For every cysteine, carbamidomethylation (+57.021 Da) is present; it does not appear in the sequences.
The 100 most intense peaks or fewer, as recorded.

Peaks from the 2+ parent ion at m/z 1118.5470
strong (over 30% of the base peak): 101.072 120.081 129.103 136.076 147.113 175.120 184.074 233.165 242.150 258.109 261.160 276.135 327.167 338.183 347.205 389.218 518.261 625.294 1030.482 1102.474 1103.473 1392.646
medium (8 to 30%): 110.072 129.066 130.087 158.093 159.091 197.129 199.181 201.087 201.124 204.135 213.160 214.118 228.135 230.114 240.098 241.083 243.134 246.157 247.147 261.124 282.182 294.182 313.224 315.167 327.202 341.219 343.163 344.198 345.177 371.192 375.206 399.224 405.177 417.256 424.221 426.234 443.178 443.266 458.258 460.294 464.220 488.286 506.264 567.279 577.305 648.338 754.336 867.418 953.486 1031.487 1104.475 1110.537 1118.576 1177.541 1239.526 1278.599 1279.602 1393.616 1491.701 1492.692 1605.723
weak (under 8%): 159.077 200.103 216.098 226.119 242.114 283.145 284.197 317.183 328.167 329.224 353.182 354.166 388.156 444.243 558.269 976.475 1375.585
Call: LFQELNVNTFYLEYDTAR (99%)
Elemental formula: C103H150N24O32
Calculated monoisotopic mass: 2235.0848 Da
Error: -2.4 ppm
Explained intensity: 40%
Bond coverage: 14 of 17
Source protein: 5-methyltetrahydropteroyltriglutamate-homocysteine methyltransferase (NCU08434, Q1K8P1)
Residues: 284-301
Observed mass: 2235.079 Da
Peak assignments:
- 175.120: y1
- 246.157: y2
- 347.205: y3
- 625.294: y5
- 754.336: y6
- 867.418: y7
- 1030.482: y8
- 1177.541: y9
- 1278.599: y10
- 1392.646: y11
- 1491.701: y12
- 261.160: b2
- 389.218: b3
- 518.261: b4
- 158.093: y1-NH3
- 233.165: a2
- 315.167: internal VNT
- 327.202: internal LNV
- 353.182: internal QEL-H2O
- 371.192: internal QEL
- 405.177: internal FQE
- 424.221: internal FYL
- 101.072: immonium Q
- 120.081: immonium F
- 136.076: immonium Y
- 1031.487: y8 M+1
- 1279.602: y10 M+1

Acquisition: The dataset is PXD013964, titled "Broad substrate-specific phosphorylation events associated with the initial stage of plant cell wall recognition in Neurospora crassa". The sample analysed here came from Neurospora crassa. For digestion, trypsin was used. Measured on Q Exactive.